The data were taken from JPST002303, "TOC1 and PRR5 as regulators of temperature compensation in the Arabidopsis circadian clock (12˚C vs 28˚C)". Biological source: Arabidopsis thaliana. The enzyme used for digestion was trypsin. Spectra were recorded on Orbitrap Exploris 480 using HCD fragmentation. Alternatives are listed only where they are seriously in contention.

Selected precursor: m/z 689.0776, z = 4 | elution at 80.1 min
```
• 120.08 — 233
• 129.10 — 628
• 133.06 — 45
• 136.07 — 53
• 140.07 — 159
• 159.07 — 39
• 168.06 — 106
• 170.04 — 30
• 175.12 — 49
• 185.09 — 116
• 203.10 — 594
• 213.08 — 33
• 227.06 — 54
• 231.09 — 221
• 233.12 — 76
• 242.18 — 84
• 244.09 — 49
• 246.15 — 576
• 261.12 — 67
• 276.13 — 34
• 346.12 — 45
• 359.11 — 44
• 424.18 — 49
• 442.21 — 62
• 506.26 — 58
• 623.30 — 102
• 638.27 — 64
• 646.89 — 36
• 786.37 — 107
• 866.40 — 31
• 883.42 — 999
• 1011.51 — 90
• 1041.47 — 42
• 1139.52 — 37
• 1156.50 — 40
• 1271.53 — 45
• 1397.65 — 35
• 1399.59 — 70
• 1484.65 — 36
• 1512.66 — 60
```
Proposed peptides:
- TEDQDAFERDFFQLKPYYVDAR | 90%
Modified residues: none; Elemental formula: C125H177N31O40; Monoisotopic mass: 2752.2769 Da; Precursor mass error: +1.6 ppm; Intensity explained: 70%; Bond coverage: 8 of 21; Order not shown by the fragments: T1-E2, Q4-L14, Y18-D20
Peaks accounted for: 120.08 (imm. F), 136.07 (imm. Y), 175.12 (y1), 203.10 (a2), 213.08 (b2-H2O), 231.09 (b2), 233.12 (internal PY-CO), 242.18 (internal LK), 244.09 (internal DQ), 246.15 (y2), 261.12 (internal PY), 276.13 (internal FQ), 346.12 (b3), 359.11 (internal DQD), 424.18 (internal PYY), 442.21 (y7++), 506.26 (y8++), 623.30 (y5), 638.27 (internal PYYVD), 786.37 (y6), 866.40 (y7-NH3), 883.42 (y7), 1011.51 (y8)